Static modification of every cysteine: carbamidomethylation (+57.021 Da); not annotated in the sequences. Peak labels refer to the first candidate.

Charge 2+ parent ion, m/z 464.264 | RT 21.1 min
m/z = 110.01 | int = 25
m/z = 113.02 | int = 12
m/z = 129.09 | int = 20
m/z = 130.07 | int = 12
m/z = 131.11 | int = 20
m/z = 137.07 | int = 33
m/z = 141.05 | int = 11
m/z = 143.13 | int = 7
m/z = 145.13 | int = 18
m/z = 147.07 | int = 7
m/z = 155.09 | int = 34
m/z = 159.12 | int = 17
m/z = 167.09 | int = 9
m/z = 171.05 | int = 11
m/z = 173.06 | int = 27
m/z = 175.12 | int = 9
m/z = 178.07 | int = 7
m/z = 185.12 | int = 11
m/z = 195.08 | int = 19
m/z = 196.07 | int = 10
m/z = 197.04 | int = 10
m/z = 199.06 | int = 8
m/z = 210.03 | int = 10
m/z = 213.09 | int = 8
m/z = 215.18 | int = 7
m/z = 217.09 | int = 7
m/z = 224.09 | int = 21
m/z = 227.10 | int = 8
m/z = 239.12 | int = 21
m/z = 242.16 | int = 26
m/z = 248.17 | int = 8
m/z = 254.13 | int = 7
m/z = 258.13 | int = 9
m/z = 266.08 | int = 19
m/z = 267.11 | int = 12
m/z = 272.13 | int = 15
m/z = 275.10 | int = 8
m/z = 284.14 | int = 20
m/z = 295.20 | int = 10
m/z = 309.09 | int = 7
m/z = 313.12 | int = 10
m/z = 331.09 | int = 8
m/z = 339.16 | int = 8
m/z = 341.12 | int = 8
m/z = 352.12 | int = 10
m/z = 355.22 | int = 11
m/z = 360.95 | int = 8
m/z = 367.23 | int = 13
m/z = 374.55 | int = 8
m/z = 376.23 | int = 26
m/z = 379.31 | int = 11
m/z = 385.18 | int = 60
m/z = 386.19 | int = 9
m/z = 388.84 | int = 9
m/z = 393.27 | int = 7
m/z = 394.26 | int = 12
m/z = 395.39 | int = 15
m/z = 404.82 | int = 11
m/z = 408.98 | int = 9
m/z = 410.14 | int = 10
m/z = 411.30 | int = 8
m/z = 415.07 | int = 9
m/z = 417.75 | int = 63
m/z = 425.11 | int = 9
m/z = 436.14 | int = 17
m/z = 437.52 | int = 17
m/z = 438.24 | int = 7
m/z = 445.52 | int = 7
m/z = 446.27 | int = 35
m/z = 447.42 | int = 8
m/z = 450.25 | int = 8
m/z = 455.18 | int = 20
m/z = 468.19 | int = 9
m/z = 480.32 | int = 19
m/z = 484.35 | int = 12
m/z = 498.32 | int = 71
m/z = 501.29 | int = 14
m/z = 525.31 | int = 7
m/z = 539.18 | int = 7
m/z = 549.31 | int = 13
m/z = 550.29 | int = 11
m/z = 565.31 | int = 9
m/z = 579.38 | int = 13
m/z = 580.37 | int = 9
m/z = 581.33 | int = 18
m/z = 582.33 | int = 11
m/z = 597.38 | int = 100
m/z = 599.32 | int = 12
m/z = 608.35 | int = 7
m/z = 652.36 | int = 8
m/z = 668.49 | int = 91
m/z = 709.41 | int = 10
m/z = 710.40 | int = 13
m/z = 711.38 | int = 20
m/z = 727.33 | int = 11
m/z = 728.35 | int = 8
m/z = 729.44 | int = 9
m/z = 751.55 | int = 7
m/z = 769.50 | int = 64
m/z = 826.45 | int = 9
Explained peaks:
131.11	a2
137.07	y1-H2O
141.05	b2-H2O
155.09	y1
159.12	b2
242.16	b3-H2O
284.14	y2
313.12	b4-H2O
331.09	b4
367.23	y3-H2O
385.18	y3
386.19	y3 iso1
455.18	p-H2O^2
480.32	y4-H2O
498.32	y4
525.31	b6-H2O
579.38	y5-H2O
597.38	y5
668.49	y6
751.55	y7-H2O
769.50	y7
Top hit: GTTAVLTEK(+8.01) [confident]
Modifications: a heavy SILAC label on K9
Molecular formula: C33[13C]6H70N8[15N]2O15
Matched intensity: 40%
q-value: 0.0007
From protein: Proteasome subunit beta type-7 (PSMB7, Q99436)
Position in protein: 250-258
Organism: Homo sapiens
Measured neutral mass: 926.513 Da
Stretches of unproven order: G1-T2

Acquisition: Taxon: Homo sapiens. The sample: strain: HEK293 Flp-In T-REx; material: whole cell lysate; medium: SILAC DMEM high glucose with 10% dialyzed FBS; time: 72 h after siRNA transfection; silac mix: TRABD siRNA versus non-targeting siRNA. Enzyme used for proteolysis: trypsin. MS instrument: Orbitrap Ascend | fragmentation: HCD. Expect fragment mass errors of up to 0.5 m/z.